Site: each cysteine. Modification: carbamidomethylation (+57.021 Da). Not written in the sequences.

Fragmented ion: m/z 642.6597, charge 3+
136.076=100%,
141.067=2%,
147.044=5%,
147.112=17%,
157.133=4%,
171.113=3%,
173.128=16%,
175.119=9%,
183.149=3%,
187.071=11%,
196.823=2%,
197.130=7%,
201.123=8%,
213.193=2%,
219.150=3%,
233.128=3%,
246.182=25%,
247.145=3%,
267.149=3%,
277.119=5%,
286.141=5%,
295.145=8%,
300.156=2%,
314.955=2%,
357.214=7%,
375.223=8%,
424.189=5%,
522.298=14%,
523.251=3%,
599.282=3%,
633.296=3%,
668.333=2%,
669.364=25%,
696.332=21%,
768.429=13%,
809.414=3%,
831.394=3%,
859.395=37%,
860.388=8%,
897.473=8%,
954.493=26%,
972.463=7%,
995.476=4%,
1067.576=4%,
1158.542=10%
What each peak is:
* 147.112 = y1
* 246.182 = y2
* 375.223 = y3
* 522.298 = y4
* 669.364 = y5
* 768.429 = y6
* 897.473 = y7
* 954.493 = y8
* 1067.576 = y9
* 633.296 = b5
* 859.395 = b7
* 1158.542 = b10
* 357.214 = y3-H2O
* 233.128 = a2
* 831.394 = a7
* 171.113 = internal-IG
* 187.071 = internal-GE
* 219.150 = internal-VF-CO
* 247.145 = internal-VF
* 267.149 = internal-FF-CO
* 277.119 = internal-FE
* 286.141 = internal-GEV
* 295.145 = internal-FF
* 300.156 = internal-EIG
* 424.189 = internal-FFE
* 696.332 = internal-PDRTPE
* 136.076 = immonium Y
Candidate sequences: {"YPDRTPEIGEVFFEVK": "99%"}
Calculated monoisotopic mass: 1924.9571 Da | Error: +0.1 ppm | Explained intensity: 80% | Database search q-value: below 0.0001

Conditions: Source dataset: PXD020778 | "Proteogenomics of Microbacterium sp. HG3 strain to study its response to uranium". Species of origin: Microbacterium sp. Cleaved with trypsin. Instrument used: Q Exactive HF.